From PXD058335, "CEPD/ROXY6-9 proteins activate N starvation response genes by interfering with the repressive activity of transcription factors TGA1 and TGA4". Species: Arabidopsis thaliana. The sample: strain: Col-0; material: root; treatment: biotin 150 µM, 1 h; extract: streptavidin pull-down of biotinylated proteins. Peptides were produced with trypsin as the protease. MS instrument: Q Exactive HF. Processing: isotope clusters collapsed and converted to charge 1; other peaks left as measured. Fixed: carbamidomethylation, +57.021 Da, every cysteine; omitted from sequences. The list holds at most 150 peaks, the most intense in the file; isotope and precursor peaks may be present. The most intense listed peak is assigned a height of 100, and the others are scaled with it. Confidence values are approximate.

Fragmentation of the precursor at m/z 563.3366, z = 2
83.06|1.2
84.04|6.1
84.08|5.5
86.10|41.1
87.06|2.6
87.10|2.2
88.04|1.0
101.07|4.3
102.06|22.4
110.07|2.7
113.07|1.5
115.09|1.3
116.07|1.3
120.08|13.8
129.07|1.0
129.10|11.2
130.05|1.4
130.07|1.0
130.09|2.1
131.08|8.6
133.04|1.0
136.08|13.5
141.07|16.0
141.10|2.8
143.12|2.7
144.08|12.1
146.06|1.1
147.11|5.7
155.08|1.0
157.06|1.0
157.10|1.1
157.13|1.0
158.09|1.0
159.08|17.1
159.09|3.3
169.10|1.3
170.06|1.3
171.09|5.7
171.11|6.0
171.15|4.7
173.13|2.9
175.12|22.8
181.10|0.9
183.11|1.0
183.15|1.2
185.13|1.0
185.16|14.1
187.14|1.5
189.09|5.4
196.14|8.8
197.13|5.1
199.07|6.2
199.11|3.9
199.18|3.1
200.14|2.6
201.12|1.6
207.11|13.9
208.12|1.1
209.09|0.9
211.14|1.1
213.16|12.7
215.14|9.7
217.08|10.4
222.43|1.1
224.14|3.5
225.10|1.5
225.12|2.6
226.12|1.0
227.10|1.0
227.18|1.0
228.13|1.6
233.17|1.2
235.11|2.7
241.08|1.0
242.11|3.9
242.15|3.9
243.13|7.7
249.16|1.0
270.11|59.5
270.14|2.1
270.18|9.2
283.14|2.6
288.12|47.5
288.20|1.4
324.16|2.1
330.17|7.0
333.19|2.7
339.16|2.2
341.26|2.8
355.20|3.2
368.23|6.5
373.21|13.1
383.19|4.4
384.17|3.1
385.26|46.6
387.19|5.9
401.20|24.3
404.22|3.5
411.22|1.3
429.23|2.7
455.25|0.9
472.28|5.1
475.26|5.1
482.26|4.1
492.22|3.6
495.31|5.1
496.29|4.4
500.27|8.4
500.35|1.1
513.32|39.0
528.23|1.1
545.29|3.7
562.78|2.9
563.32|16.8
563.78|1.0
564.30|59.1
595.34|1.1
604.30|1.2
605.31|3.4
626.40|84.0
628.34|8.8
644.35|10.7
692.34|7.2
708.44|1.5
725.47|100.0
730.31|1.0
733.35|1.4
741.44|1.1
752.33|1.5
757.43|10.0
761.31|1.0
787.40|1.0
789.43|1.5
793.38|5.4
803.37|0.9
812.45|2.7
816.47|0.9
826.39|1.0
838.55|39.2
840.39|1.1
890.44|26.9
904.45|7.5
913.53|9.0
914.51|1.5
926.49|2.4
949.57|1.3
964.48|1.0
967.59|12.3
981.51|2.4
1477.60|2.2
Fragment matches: y1 at 175.12 | y2 at 288.20 | y3 at 385.26 | y4 at 513.32 | y5 at 626.40 | y6 at 725.47 | y7 at 838.55 | y8 at 967.59 | b2 at 159.08 | b3 at 288.12 | b4 at 401.20 | b5 at 500.27 | y1-NH3 at 158.09 | y3-NH3 at 368.23 | y4-H2O at 495.31 | y4-NH3 at 496.29 | y6-NH3 at 708.44 | b2-H2O at 141.07 | b3-H2O at 270.11 | b4-H2O at 383.19 | b5-H2O at 482.26 | b6-H2O at 595.34 | a2 at 131.08 | a4 at 373.21 | a5 at 472.28 | internal-PI-CO at 183.15 | internal-IV-CO at 185.16 | internal-SE-CO at 189.09 | internal-SE-H2O at 199.07 | internal-PI at 211.14 | internal-IV at 213.16 | internal-EI-CO at 215.14 | internal-SE at 217.08 | internal-EI-H2O at 225.12 | internal-QP at 226.12 | internal-LQ at 242.15 | internal-EI at 243.13 | internal-SEI at 330.17 | internal-SEIV at 429.23 | Imm-E-H2O at 84.04 | Imm-L/I at 86.10 | Imm-Q at 101.07 | Imm-E at 102.06 | Imm-L/I 13C at 87.10
Best hit: ASEIVLQPIR (50%); ASEIVIQPIR (50%)